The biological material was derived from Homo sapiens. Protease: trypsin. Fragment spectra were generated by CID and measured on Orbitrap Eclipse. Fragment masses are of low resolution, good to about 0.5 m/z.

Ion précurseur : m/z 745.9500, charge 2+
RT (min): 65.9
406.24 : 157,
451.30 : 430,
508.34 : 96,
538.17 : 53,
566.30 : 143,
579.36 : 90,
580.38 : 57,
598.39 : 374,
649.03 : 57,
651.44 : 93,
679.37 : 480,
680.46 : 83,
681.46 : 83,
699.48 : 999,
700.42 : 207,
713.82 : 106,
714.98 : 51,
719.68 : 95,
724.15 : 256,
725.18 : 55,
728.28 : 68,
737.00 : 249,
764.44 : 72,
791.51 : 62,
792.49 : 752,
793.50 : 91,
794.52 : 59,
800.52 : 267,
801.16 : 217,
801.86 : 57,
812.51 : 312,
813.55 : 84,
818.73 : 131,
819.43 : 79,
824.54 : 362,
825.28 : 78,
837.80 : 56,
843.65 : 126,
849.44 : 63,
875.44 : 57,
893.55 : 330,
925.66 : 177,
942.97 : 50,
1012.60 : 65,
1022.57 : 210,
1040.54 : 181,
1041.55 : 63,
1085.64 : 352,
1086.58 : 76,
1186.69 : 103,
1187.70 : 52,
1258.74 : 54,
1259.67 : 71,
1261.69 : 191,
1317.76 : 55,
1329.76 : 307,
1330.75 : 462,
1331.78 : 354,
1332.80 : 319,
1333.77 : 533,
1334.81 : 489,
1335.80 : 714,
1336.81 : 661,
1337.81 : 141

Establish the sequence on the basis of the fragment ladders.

Given a precursor m/z of 745.9500 and a charge of 2+, the neutral mass equals 1489.885 Da.

y series (read from the C-terminus; start 19.018, water plus a proton):
y1 451.30: +432.28 = K(+304.21)
y2 598.39: +147.09 = F
y3 699.48: +101.09 = T
y4 812.51: +113.03 = L/I
y5 925.66: +113.15 = L/I
y6 1085.64: +159.98 = C(+57.02)
From: last y ion; to: whole peptide (MH+); difference: 405.25 = T with the terminal +304.21

b-ion ladder, read starting at the N-terminus, from a single proton (1.007):
b1 406.24: +405.23 = T with the terminal +304.21
b2 566.30: +160.06 = C(+57.02)
b3 679.37: +113.07 = L/I
b4 792.49: +113.12 = L/I
b5 893.55: +101.06 = T
b6 1040.54: +146.99 = F
Between the last b ion and the whole peptide (MH+ - H2O): 432.34 = K(+304.21)

The sequence assigned to this spectrum is (tmtpro)-TC(cam)LITFK(tmtpro), and its computed mass is 1489.882 Da. The ladders do not distinguish L from I.

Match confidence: 99%
Labelled peaks:
y(1): 451.30
y(2): 598.39
y(3): 699.48
y(4): 812.51
y(5): 925.66
y(6): 1085.64
b(1): 406.24
b(2): 566.30
b(3): 679.37
b(4): 792.49
b(5): 893.55
b(6): 1040.54
b(5)-H2O: 875.44
b(6)-H2O: 1022.57
a(2): 538.17
a(3): 651.44
a(4): 764.44
a(6): 1012.60
parent-H2O(2+): 737.00
b(3) isotope: 680.46
y(3) isotope: 700.42
b(4) isotope: 793.50
y(4) isotope: 813.55
b(6) isotope: 1041.55
y(6) isotope: 1086.58